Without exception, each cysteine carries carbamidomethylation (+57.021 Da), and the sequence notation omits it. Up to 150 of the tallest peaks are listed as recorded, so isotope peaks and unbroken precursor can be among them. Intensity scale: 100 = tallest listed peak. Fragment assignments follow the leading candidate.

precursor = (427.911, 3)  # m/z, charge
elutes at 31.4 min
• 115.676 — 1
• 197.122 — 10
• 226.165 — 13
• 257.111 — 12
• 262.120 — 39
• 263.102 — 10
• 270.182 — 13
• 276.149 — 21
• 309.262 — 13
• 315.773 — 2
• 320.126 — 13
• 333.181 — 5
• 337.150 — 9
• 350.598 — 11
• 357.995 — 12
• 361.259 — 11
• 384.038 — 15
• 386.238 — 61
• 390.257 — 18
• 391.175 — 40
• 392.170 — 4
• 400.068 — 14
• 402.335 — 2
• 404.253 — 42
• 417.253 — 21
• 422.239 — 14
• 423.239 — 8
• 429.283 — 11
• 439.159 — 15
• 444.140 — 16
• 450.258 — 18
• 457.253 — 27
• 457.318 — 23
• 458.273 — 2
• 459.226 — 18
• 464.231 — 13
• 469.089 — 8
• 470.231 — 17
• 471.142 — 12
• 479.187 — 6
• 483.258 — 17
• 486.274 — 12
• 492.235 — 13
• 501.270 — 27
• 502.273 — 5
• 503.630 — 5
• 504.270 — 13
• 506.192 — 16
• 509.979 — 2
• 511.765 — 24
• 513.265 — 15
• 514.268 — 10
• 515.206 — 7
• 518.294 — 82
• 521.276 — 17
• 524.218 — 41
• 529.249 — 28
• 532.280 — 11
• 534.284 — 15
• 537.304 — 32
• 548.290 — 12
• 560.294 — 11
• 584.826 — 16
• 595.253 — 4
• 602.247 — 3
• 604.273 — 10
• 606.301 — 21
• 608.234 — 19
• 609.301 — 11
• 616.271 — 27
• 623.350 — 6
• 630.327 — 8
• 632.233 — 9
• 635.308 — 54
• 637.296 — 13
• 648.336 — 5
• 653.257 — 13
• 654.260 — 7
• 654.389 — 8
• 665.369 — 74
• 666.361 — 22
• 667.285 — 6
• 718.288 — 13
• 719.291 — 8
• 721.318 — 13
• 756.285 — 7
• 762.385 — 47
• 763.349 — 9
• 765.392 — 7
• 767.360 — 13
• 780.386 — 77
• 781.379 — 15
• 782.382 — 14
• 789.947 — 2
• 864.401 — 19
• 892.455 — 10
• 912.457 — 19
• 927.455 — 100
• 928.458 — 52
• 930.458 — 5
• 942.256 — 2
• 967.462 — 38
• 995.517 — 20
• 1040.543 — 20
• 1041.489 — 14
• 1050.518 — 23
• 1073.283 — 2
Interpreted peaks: y5(2+) (333.181) | y3-H2O (386.238) | y3 (404.253) | precursor-NH3(3+) (422.239) | y7(2+) (464.231) | y4-NH3 (501.270) | y4-NH3 13C (502.273) | b8(2+) (504.270) | internal DFNE (506.192) | y8-H2O(2+) (511.765) | y4 (518.294) | internal FDFN (524.218) | y9(2+) (584.826) | y5-NH3 (648.336) | y5 (665.369) | y6-H2O (762.385) | y6-NH3 (763.349) | y6 (780.386) | y7 (927.455) | y7 13C (928.458) | y8 (1040.543)
Proposed peptides: {"IKLFDFNEKK": "99%"}
Calculated monoisotopic mass: 1280.7129 Da; Backbone bonds with an ion: 8 of 9; Organism: Flavobacterium johnsoniae; Precursor neutral mass: 1280.711 Da; Residues whose order the peaks leave open: none

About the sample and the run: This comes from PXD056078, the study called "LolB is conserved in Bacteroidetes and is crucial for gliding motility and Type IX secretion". Species: Flavobacterium johnsoniae. Membranes pelleted by ultracentrifugation, inner membrane solubilized with N-lauroylsarcosine; FASP trypsin digestion; nanoElute2 60 min gradient, C18 25 cm column; timsTOF Pro PASEF; PEAKS label-free quantification. Digestion protease: trypsin. Instrument used: timsTOF Pro.